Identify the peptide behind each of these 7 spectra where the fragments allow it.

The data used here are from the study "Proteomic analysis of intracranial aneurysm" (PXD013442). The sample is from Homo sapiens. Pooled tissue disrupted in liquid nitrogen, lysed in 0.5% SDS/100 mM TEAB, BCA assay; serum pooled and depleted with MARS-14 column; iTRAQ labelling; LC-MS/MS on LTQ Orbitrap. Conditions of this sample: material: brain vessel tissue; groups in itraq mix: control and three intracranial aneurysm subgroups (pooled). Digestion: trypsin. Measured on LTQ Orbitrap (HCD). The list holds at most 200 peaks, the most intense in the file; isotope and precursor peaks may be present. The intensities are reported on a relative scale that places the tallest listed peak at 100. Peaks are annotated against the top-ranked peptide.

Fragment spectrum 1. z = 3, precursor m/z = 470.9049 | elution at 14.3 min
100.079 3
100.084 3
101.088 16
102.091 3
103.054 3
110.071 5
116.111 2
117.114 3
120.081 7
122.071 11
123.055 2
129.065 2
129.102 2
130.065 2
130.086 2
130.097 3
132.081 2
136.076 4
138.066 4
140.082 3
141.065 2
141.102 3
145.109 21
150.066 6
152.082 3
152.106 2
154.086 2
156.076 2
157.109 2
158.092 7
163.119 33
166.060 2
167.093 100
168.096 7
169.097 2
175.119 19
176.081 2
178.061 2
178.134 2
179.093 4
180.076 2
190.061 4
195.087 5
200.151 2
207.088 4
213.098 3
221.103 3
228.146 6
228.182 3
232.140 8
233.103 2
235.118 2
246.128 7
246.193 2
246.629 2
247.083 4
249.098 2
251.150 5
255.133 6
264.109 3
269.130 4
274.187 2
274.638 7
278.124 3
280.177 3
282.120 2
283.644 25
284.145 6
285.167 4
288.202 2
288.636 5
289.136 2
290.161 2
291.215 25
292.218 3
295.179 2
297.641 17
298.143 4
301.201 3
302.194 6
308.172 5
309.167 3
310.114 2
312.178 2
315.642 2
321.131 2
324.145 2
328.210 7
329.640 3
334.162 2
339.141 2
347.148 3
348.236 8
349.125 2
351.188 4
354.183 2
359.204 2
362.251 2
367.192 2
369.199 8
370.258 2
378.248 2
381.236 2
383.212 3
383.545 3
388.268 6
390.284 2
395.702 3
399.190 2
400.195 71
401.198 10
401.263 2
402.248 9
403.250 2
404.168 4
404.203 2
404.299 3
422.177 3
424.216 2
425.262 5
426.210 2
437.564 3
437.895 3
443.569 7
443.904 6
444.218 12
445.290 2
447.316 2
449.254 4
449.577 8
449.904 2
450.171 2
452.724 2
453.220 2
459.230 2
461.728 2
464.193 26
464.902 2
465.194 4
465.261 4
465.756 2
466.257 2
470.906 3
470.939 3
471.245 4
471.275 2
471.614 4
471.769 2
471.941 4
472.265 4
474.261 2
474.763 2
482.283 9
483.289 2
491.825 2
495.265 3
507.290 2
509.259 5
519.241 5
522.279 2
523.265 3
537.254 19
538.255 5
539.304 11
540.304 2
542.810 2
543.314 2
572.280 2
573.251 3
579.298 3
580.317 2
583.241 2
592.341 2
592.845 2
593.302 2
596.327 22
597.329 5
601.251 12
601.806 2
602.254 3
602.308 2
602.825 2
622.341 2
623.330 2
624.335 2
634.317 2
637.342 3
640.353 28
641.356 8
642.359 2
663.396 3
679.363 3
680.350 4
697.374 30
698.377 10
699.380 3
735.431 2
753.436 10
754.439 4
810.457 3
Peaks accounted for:
175.119,y1
369.199,y2
482.283,y3
596.327,y4
697.374,y5
810.457,y6
474.261,y7²⁺
464.193,b3
601.251,b4
157.109,y1-H2O
158.092,y1-NH3
351.188,y2-H2O
465.261,y3-NH3
579.298,y4-NH3
679.363,y5-H2O
680.350,y5-NH3
523.265,y8-NH3²⁺
285.167,b2-CH4SO
400.195,b3-CH4SO
537.254,b4-CH4SO
583.241,b4-H2O
399.190,b6-H2O²⁺
464.902,prec-H2O³⁺
470.906,prec³⁺
110.071,imm(H)
145.109,whole tag
116.111,reporter ion
117.114,reporter ion
401.198,b3-CH4SO iso1
465.194,b3 iso1
474.763,y7²⁺ iso1
483.289,y3 iso1
538.255,b4-CH4SO iso1
597.329,y4 iso1
602.254,b4 iso1
698.377,y5 iso1
699.380,y5 iso2
Best match: (+144.10)-M(+15.99)GDHLTNLH(+57.02)R - likely, 75%; else something else - long shot, 25%

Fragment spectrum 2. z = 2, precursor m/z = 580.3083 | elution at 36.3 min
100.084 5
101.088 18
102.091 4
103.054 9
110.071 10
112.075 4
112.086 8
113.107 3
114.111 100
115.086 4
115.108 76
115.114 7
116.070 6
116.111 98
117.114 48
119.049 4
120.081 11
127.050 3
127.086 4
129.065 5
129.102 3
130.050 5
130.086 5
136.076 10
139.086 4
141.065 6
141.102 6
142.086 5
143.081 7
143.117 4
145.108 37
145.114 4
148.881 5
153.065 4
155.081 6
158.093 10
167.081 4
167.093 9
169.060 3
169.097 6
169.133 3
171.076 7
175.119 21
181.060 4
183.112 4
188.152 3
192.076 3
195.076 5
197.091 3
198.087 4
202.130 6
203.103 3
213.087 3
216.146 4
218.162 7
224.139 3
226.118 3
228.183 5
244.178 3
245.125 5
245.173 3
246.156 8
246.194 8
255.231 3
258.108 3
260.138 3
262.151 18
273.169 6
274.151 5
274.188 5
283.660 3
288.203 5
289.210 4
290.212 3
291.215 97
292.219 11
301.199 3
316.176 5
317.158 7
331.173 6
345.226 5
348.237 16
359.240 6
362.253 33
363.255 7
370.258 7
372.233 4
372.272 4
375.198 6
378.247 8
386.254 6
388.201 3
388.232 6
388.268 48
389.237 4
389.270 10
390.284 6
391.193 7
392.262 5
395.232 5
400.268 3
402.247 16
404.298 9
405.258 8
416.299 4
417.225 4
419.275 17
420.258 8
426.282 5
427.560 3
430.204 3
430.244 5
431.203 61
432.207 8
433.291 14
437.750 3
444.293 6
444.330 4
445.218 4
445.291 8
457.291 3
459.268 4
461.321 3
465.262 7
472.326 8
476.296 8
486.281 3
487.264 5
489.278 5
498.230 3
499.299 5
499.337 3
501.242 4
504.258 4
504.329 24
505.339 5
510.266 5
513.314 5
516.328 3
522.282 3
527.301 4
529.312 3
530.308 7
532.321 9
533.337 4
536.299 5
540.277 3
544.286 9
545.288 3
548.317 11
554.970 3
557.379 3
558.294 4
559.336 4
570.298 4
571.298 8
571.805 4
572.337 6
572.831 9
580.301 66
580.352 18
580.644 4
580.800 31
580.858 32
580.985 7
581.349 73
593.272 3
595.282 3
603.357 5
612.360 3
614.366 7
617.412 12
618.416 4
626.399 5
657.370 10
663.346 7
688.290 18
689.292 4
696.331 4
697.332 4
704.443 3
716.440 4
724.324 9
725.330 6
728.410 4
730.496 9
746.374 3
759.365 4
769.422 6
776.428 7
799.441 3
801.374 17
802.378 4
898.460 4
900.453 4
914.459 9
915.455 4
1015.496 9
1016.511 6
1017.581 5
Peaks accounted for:
175.119,y1
262.151,y2
391.193,y3
688.290,y6
801.374,y7
914.459,y8
246.156,b1
359.240,b2
472.326,b3
769.422,b6
898.460,b7
158.093,y1-NH3
245.125,y2-NH3
218.162,a1
444.330,a3
571.298,prec-H2O²⁺
112.086,imm(R-NH3)
145.108,whole tag
114.111,reporter ion
115.108,reporter ion
115.114,reporter ion
116.111,reporter ion
117.114,reporter ion
571.805,prec-H2O²⁺ iso1
689.292,y6 iso1
802.378,y7 iso1
915.455,y8 iso1
Best match: (+144.10)-TLLEGE(-18.01)ESR - long shot, 20%; else (+144.10)-TLLE(-18.01)GEESR - long shot, 20%; else something else - toss-up, 60%

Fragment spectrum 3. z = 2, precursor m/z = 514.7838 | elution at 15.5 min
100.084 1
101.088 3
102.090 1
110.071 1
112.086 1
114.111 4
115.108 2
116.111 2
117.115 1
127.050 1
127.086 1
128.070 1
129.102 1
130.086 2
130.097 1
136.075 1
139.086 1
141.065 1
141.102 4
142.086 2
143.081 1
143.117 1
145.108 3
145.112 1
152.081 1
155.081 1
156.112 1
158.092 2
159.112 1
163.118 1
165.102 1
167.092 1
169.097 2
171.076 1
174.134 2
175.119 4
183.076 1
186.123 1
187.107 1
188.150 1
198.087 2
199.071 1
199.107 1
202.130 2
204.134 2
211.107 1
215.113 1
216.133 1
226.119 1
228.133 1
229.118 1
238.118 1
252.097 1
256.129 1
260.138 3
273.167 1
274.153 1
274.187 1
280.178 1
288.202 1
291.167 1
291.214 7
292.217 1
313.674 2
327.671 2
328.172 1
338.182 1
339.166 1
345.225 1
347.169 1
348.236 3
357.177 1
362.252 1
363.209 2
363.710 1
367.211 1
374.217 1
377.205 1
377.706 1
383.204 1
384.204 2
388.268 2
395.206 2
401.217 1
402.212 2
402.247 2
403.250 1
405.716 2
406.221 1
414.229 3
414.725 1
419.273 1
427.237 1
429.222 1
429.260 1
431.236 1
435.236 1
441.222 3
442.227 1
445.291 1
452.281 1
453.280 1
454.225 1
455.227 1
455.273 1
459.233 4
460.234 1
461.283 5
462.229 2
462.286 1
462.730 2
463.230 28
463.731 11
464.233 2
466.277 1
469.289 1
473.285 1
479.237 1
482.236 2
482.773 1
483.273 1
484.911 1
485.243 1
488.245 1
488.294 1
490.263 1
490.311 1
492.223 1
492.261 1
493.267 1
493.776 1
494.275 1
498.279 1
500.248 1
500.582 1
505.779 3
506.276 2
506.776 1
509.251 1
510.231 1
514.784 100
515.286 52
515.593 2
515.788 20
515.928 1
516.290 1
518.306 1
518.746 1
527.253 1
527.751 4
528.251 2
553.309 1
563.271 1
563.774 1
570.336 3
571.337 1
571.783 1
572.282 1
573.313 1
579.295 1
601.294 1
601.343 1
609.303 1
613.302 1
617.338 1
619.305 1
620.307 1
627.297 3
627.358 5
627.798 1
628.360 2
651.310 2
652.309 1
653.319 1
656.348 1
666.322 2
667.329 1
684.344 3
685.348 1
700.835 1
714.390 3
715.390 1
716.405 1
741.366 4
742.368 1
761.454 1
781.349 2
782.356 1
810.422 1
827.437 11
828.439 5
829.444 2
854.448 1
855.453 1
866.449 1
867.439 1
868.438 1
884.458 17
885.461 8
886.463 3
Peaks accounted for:
175.119,y1
288.202,y2
345.225,y3
473.285,y4
570.336,y5
627.358,y6
714.390,y7
827.437,y8
202.130,b1
402.212,b3
459.233,b4
684.344,b6
741.366,b7
854.448,b8
158.092,y1-NH3
455.273,y4-H2O
553.309,y5-NH3
384.204,b3-H2O
441.222,b4-H2O
174.134,a1
374.217,a3
431.236,a4
656.348,a6
505.779,prec-H2O²⁺
514.784,prec²⁺
112.086,imm(R-NH3)
145.108,whole tag
114.111,reporter ion
115.108,reporter ion
116.111,reporter ion
117.115,reporter ion
442.227,b4-H2O iso1
460.234,b4 iso1
506.276,prec-H2O²⁺ iso1
506.776,prec-H2O²⁺ iso2
515.286,prec²⁺ iso1
515.788,prec²⁺ iso2
516.290,prec²⁺ iso3
571.337,y5 iso1
628.360,y6 iso1
685.348,b6 iso1
715.390,y7 iso1
742.368,b7 iso1
828.439,y8 iso1
829.444,y8 iso2
855.453,b8 iso1
Best match: (+144.10)-GP(+15.99)SGPQGIR - very likely, 90%
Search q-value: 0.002

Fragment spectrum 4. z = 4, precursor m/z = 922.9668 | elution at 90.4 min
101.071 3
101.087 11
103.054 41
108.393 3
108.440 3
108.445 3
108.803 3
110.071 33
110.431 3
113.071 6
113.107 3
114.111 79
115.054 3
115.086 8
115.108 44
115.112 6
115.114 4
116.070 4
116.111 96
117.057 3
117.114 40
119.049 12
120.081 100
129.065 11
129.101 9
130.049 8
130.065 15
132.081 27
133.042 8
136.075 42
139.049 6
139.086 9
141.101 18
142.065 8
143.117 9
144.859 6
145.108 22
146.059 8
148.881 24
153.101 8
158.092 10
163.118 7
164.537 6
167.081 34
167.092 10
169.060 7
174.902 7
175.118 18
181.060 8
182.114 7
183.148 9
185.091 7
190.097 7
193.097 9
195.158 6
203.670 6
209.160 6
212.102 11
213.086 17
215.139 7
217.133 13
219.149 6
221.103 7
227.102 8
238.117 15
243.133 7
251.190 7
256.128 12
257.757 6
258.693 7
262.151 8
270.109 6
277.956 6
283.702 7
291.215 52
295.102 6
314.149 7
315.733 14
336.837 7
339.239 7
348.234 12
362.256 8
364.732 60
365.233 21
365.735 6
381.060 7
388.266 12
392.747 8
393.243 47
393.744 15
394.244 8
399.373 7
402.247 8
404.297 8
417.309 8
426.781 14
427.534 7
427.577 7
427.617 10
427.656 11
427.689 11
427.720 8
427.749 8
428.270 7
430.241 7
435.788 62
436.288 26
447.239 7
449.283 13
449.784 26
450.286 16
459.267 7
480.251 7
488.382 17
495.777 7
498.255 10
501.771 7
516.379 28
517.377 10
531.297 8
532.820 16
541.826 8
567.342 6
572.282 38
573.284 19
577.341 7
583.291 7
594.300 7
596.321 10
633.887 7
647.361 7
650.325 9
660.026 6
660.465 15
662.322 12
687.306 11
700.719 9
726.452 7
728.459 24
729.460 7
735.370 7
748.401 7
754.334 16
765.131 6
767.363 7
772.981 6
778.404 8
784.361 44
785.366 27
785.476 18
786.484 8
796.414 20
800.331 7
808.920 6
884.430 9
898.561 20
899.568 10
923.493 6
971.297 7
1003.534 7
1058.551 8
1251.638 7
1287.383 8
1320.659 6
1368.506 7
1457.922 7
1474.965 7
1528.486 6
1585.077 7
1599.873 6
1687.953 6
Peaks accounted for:
175.118,y1
243.133,y3²⁺
572.282,y4
687.306,y5
784.361,y6
417.309,b1
209.160,b1²⁺
516.379,b2
258.693,b2²⁺
728.459,b4
364.732,b4²⁺
785.476,b5
393.243,b5²⁺
898.561,b6
449.784,b6²⁺
541.826,b8²⁺
577.341,b9²⁺
633.887,b10²⁺
158.092,y1-NH3
532.820,b8-H2O²⁺
488.382,a2
238.117,internal PSA-H2O
256.128,internal PSA
270.109,internal PDG
498.255,internal PSALE
101.071,imm(Q)
110.071,imm(H)
120.081,imm(F)
136.075,imm(Y)
145.108,whole tag
114.111,reporter ion
115.108,reporter ion
115.112,reporter ion
115.114,reporter ion
116.111,reporter ion
117.114,reporter ion
365.233,b4²⁺ iso1
365.735,b4²⁺ iso2
393.744,b5²⁺ iso1
394.244,b5²⁺ iso2
450.286,b6²⁺ iso1
573.284,y4 iso1
729.460,b4 iso1
785.366,y6 iso1
786.484,b5 iso1
899.568,b6 iso1
Best match: (+144.10)-K(+144.10)VPDGLPSALEQLYM(+15.99)EHNNVYTVPDSYFR picked at isotope +2 - very likely, 85%; else something else - long shot, 15%
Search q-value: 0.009

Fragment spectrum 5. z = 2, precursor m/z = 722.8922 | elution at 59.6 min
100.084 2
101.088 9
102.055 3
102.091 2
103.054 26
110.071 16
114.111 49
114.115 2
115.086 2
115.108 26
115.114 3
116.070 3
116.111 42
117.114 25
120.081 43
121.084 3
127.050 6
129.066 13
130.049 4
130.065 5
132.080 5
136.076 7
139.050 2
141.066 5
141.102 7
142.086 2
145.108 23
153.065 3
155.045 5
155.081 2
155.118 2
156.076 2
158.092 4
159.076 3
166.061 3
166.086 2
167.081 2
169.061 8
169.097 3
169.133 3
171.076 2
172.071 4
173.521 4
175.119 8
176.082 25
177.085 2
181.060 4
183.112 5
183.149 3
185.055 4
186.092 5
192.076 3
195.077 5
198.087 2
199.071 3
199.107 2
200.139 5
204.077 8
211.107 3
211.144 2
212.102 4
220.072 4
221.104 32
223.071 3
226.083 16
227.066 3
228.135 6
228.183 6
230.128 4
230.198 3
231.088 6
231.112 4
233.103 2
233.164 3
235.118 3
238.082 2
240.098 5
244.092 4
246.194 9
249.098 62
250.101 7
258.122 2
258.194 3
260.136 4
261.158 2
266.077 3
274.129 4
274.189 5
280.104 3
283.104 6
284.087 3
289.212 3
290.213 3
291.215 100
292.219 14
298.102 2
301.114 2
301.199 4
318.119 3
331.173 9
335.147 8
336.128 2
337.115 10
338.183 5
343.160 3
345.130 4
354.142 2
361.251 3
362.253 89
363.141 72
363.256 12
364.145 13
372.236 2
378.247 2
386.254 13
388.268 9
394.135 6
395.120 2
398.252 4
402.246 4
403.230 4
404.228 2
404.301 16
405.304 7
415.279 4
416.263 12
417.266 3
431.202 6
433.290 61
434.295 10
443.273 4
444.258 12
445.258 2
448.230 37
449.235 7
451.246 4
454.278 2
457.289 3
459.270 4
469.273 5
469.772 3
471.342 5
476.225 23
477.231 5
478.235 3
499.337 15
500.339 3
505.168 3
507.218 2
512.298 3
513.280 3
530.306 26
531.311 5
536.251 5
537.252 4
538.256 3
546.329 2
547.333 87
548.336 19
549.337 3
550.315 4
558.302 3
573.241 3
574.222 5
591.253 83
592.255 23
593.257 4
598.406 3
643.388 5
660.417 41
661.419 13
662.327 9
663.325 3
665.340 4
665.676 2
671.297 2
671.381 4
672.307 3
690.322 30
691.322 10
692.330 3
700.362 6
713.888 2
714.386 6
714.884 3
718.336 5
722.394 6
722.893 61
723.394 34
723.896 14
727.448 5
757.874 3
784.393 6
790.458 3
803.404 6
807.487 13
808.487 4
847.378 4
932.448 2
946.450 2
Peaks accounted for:
175.119,y1
403.230,y3
718.336,y5
847.378,y6
946.450,y7
258.194,b1
386.254,b2
499.337,b3
598.406,b4
727.448,b5
158.092,y1-NH3
230.198,a1
471.342,a3
713.888,prec-H2O²⁺
714.386,prec-NH3²⁺
722.893,prec²⁺
102.055,imm(E)
145.108,whole tag
114.111,reporter ion
114.115,reporter ion
115.108,reporter ion
115.114,reporter ion
116.111,reporter ion
117.114,reporter ion
500.339,b3 iso1
714.884,prec-NH3²⁺ iso1
723.394,prec²⁺ iso1
723.896,prec²⁺ iso2
Best match: (+144.10)-IQLVEEE(+57.02)LDR - long shot, 20%; else (+144.10)-IQLVEE(+57.02)ELDR - long shot, 20%; else something else - toss-up, 60%

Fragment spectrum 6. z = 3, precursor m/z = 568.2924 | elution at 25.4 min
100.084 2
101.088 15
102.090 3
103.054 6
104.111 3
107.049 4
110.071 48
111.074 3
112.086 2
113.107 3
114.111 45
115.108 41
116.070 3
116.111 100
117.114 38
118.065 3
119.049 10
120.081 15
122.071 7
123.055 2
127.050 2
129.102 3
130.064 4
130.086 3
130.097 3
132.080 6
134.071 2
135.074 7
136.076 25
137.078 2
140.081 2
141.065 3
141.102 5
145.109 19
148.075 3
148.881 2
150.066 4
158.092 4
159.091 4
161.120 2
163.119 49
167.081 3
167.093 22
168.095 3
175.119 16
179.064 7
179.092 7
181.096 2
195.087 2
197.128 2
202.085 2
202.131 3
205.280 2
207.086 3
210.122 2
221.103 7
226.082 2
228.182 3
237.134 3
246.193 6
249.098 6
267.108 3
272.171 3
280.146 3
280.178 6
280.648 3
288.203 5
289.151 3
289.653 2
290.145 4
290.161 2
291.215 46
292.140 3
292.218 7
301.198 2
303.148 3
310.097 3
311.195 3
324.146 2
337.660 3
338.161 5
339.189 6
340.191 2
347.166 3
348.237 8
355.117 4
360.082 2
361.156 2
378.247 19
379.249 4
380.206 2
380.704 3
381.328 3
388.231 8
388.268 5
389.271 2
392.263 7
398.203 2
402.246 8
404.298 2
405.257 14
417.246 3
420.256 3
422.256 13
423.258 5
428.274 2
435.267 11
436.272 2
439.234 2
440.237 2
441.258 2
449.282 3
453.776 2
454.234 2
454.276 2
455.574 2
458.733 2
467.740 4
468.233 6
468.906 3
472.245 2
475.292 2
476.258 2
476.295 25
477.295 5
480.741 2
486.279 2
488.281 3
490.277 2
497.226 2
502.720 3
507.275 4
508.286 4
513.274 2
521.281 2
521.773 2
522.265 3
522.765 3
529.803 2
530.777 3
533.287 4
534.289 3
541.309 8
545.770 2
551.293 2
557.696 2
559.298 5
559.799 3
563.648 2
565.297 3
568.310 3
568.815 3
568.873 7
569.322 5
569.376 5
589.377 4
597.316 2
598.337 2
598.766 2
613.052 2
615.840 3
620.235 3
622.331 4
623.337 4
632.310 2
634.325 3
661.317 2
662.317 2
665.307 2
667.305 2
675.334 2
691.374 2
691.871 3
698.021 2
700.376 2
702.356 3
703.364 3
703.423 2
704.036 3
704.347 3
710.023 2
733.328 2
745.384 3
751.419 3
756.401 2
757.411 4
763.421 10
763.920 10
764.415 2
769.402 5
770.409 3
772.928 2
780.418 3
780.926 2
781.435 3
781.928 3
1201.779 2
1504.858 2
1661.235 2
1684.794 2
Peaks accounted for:
291.215,y1
422.256,y2
551.293,y3
622.331,y4
769.402,y5
202.131,b1
339.189,b2
468.233,b3
303.148,b4²⁺
533.287,y3-H2O
337.660,b5-H2O²⁺
311.195,a2
110.071,imm(H)
120.081,imm(F)
145.109,whole tag
114.111,reporter ion
115.108,reporter ion
116.111,reporter ion
117.114,reporter ion
111.074,imm(H) iso1
292.218,y1 iso1
338.161,b5-H2O²⁺ iso1
340.191,b2 iso1
423.258,y2 iso1
534.289,y3-H2O iso1
623.337,y4 iso1
770.409,y5 iso1
Best match: (+144.10)-GHEHSIQFAEMK(+144.10) picked at isotope +1 - near certain, 99%
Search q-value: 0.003

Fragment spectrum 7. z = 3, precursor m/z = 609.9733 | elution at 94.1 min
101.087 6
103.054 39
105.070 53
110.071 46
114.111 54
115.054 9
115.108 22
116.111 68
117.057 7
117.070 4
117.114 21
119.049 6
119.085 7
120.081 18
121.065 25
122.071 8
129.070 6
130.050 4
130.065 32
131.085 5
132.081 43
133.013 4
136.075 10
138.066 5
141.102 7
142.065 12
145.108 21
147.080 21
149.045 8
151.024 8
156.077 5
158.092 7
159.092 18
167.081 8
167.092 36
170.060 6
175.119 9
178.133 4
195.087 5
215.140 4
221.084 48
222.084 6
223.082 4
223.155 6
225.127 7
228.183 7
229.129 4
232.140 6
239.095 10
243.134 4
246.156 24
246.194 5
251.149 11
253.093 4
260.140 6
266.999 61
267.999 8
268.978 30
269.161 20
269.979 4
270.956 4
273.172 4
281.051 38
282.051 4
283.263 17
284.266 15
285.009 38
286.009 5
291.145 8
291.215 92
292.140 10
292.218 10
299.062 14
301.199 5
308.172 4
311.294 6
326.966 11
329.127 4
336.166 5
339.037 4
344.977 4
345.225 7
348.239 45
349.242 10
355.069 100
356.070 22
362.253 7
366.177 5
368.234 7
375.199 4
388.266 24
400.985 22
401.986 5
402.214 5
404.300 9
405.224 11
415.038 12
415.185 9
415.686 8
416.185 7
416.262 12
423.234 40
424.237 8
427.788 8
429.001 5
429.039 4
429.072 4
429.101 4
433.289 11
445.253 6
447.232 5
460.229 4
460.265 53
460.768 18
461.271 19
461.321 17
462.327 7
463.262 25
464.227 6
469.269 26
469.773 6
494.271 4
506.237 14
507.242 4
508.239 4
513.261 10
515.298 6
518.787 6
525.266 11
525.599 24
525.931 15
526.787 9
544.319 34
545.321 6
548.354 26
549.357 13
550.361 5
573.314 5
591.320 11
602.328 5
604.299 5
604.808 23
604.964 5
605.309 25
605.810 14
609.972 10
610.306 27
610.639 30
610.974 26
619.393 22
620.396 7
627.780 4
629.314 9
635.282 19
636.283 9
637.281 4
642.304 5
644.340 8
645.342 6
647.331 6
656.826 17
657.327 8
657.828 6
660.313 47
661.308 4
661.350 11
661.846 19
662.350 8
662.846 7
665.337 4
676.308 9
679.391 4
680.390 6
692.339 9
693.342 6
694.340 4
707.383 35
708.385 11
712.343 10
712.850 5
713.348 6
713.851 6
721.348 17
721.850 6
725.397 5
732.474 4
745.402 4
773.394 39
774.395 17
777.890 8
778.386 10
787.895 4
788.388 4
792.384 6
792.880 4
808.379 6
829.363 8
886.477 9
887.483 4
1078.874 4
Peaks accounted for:
175.119,y1
246.156,y2
375.199,y3
506.237,y4
635.282,y5
829.363,y6
415.185,y6²⁺
778.386,y12²⁺
273.172,b1
402.214,b2
515.298,b3
644.340,b4
773.394,b5
886.477,b6
661.846,b9²⁺
158.092,y1-NH3
229.129,y2-NH3
604.299,prec-NH3³⁺
609.972,prec³⁺
110.071,imm(H)
145.108,whole tag
114.111,reporter ion
115.108,reporter ion
116.111,reporter ion
117.114,reporter ion
415.686,y6²⁺ iso1
416.185,y6²⁺ iso2
507.242,y4 iso1
636.283,y5 iso1
637.281,y5 iso2
645.342,b4 iso1
662.350,b9²⁺ iso1
662.846,b9²⁺ iso2
774.395,b5 iso1
887.483,b6 iso1
Best match: (+144.10)-QELEEILH(+57.02)EMEAR - toss-up, 40%; else something else - toss-up, 60%